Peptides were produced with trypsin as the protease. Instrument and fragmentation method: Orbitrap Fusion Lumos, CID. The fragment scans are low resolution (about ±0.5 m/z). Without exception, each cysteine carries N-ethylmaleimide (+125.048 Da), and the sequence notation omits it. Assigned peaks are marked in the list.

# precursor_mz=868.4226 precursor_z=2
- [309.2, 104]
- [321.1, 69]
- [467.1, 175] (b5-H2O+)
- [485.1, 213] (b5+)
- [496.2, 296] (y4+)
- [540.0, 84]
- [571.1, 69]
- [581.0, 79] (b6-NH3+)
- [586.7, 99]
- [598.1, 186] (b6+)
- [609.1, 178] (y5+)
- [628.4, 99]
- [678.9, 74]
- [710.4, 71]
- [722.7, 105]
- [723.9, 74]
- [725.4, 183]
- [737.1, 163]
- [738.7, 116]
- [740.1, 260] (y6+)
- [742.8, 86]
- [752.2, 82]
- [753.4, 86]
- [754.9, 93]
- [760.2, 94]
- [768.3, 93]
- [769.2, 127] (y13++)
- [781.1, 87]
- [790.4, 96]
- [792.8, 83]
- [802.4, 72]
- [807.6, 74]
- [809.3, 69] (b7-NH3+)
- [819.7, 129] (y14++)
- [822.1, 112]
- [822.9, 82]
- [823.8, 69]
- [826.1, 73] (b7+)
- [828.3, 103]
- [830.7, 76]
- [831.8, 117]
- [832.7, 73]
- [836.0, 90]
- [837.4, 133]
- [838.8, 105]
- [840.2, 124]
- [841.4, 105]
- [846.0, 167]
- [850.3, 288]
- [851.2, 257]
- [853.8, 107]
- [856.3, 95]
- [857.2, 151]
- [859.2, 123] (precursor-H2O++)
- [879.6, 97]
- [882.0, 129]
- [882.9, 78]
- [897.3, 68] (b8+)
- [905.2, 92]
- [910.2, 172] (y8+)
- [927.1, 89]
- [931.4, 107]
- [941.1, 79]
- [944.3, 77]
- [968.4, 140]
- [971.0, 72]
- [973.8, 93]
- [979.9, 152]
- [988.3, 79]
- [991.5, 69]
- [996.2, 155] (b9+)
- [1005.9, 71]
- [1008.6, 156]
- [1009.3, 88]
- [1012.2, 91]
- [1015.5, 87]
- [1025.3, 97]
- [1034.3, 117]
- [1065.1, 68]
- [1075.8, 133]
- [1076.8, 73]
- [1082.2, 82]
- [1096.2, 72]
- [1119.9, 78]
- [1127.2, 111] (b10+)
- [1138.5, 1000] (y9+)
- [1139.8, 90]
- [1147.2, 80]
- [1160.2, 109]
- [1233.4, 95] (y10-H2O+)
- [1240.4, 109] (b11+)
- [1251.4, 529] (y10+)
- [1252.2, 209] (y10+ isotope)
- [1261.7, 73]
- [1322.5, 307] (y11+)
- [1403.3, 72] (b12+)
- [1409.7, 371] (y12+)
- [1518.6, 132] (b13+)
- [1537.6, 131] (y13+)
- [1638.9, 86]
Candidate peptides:
  PTQSAICAVMLYDAK - confident, 99%
Theoretical neutral mass: 1734.8321 Da
Error: -0.8 ppm
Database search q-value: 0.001
Residues whose order the peaks leave open: A14-K15